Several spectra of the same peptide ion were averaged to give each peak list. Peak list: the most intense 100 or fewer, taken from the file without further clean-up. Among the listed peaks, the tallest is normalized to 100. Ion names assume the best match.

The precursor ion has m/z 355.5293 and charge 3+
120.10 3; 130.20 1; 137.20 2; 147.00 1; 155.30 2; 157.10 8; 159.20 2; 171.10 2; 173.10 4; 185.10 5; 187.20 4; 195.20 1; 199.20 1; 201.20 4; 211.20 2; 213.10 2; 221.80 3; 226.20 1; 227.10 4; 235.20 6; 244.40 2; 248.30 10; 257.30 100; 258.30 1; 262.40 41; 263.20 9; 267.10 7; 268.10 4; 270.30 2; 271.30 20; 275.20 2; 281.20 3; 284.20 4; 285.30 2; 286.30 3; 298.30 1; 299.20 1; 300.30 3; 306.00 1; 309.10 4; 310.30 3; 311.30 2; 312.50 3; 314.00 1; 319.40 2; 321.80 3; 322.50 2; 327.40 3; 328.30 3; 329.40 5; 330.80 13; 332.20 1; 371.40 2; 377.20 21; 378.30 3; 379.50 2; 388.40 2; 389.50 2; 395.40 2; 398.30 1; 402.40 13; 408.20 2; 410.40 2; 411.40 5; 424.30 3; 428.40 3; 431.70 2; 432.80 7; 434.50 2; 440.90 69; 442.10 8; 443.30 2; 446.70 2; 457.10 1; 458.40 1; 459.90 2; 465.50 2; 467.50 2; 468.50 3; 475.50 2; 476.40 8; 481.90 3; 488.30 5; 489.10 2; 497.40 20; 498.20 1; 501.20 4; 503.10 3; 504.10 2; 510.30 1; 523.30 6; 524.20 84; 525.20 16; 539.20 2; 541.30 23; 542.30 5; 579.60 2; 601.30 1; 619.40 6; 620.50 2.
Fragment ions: imm F = 120.10 | b2 = 185.10 | b5++ = 271.30 | y3 = 377.20 | y3 isotope = 378.30 | b7++ = 402.40 | y7++ = 440.90 | y8++ = 497.40 | y4 = 524.20 | y4 isotope = 525.20 | b5 = 541.30 | b5 isotope = 542.30
Proposed peptide: ALRTVFDDK (very high)
Formula: C47H77N13O15
Calculated mass: 1063.5662 Da
Matched intensity: 41%
Bonds covered: 5 of 8
Protein: Eukaryotic translation initiation factor 4E-1 (tif451, P78954)
Order taken from the database: R3-V5, D8-K9

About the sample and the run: Sample from Schizosaccharomyces pombe. Fragmentation was carried out by CID. MS2 resolution: low (0.5 m/z tolerance).